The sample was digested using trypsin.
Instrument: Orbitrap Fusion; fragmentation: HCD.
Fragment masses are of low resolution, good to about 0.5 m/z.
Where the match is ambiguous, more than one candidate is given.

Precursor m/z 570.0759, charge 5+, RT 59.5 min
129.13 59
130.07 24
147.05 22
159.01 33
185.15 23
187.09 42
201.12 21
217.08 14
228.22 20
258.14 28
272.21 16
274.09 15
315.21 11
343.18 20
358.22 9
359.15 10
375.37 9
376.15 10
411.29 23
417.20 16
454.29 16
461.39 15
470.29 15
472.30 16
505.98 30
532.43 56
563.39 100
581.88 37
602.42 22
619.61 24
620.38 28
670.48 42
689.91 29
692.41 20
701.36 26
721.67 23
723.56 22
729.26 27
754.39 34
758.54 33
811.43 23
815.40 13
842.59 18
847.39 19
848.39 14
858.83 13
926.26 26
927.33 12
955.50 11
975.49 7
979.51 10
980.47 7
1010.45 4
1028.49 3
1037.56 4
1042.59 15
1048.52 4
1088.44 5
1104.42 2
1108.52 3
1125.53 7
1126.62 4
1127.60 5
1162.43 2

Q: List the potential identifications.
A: RDAEGMEHHVSEETLDAFRLFTQK
Confidence in the match: 99%

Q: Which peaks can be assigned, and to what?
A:
- a1 or y1-H2O, 129.13
- y1, 147.05
- y2-NH3, 258.14
- b2, 272.21
- a3, 315.21
- b3, 343.18
- y3-H2O, 358.22
- y3-NH3, 359.15
- y3, 376.15
- y7²⁺, 470.29
- b4, 472.30
- y8²⁺, 505.98
- b9²⁺, 532.43
- y9²⁺, 563.39
- b10²⁺, 581.88
- y11²⁺, 670.48
- b12²⁺, 689.91
- b13²⁺, 754.39
- b8, 926.26
- b8 iso1, 927.33
- y8, 1010.45
- y9-NH3, 1108.52
- y9, 1125.53
- y9 iso1, 1126.62
- b10, 1162.43

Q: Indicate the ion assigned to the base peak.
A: m/z 563.39 is labelled y9²⁺, which refers to the last 9 residues (DAFRLFTQK), charge 2+.